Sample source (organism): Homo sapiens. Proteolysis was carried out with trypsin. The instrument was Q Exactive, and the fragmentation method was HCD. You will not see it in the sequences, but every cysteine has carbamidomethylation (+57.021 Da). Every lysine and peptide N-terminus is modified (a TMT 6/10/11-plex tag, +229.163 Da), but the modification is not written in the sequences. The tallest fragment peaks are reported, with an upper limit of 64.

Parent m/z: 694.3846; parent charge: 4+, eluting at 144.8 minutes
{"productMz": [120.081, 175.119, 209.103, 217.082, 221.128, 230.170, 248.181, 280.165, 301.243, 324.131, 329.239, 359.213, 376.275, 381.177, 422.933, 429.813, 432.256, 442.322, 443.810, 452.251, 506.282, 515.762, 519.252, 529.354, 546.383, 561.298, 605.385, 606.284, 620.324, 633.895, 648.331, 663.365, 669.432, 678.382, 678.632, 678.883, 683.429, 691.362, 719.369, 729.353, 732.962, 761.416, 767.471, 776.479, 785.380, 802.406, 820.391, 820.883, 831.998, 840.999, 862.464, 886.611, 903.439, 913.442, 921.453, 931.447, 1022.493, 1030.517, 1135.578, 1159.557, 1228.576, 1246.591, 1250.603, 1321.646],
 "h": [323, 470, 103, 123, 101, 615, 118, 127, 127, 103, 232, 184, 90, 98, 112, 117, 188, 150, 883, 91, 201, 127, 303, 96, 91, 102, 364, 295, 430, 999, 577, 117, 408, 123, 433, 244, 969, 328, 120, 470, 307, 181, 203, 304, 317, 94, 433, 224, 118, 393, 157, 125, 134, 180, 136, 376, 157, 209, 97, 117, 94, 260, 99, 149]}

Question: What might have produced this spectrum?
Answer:
1. VLSKPPEGVVSEVEM[Oxidation]LSSQER (strong, 90%)

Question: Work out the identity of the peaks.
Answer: y1+ 175.119; internal-SE 217.082; cleaved tag 230.170; a1+ 301.243; b1+ 329.239; internal-PPEG 381.177; b2+ 442.322; b4++ 443.810; y4+ 519.252; b3+ 529.354; b7++ 605.385; y5+ 606.284; b8++ 633.895; prec-CH4SO++++ 678.382; b9++ 683.429; y6+ 719.369; b10++ 732.962; b11-H2O++ 767.471; b11++ 776.479; y7-CH4SO+ 802.406; b12-H2O++ 831.998; b12++ 840.999; b4+ 886.611; y8-CH4SO+ 931.447; y9-CH4SO+ 1030.517; y10-CH4SO+ 1159.557; y11-CH4SO+ 1246.591

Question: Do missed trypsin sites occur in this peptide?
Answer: Missed sites: 0.